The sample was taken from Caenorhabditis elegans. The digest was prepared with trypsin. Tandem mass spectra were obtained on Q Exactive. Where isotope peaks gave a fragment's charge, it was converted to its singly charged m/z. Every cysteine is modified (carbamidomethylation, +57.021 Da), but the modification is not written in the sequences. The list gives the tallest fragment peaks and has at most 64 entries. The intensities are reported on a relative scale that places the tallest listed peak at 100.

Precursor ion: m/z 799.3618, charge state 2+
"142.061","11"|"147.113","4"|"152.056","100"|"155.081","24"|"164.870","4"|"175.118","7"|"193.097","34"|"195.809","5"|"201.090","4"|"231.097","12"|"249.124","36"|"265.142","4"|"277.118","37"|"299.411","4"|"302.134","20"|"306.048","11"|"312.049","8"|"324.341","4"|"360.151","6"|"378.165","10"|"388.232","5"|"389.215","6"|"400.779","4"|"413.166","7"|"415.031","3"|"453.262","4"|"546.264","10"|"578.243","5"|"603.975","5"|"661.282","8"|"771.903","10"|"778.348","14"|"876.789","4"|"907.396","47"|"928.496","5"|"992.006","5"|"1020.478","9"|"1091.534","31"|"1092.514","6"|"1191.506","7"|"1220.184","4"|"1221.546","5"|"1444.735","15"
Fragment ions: 147.113 = y1, 389.215 = y3, 778.348 = y6, 907.396 = y7, 1020.478 = y8, 1091.534 = y9, 546.264 = y9++, 277.118 = b2, 378.165 = b3, 578.243 = b5, 360.151 = b3-H2O, 1191.506 = b10-H2O, 249.124 = a2, 302.134 = int. TEA
Candidate peptides:
- FETEAIENQM[Oxidation]NQK (prob. 0.99)
Molecular formula: C66H104N18O26S
Theoretical neutral mass: 1596.7090 Da
Precursor error: +0.0 ppm
Explained intensity: 43%
Bonds covered: 8 of 12
Protein: U3 small nucleolar ribonucleoprotein protein MPP10 (CELE_Y75B8A.7, Q9XW58)
Organism: Caenorhabditis elegans
Order not shown by the fragments: F1-E2, N8-M10, N11-Q12